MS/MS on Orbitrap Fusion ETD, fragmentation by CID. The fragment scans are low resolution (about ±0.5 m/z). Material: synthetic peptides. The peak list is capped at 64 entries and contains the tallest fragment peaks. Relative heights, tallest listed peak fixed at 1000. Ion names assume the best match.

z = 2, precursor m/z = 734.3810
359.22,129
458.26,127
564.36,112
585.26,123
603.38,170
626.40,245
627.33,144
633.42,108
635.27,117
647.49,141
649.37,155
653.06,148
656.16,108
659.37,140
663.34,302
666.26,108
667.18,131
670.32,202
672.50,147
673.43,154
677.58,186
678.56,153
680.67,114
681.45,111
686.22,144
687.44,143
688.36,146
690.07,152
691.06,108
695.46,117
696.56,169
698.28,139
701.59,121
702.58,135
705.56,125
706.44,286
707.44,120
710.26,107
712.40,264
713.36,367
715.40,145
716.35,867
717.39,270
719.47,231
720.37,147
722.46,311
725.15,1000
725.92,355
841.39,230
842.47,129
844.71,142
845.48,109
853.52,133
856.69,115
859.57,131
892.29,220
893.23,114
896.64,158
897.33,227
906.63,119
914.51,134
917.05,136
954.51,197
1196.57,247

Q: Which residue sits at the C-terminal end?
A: Arginine, symbol R.

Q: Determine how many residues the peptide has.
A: Peptide length = 13 residues.

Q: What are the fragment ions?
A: 458.26 is y3 +WPR, 626.40 is y5 +PA, 713.36 is y6 +S, 841.39 is y7 +Q, 954.51 is y8 +L, 1196.57 is b11 or y10, 725.15 is precursor-H2O^2+

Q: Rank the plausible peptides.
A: SPSLELQSPAWPR (0.99)

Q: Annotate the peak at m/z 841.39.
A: The annotation at m/z 841.39 is y7, which stands for the last 7 residues (QSPAWPR), charge 1+.

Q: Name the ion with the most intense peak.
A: The signal at m/z 725.15 is annotated precursor-H2O^2+: the whole peptide after loss of water.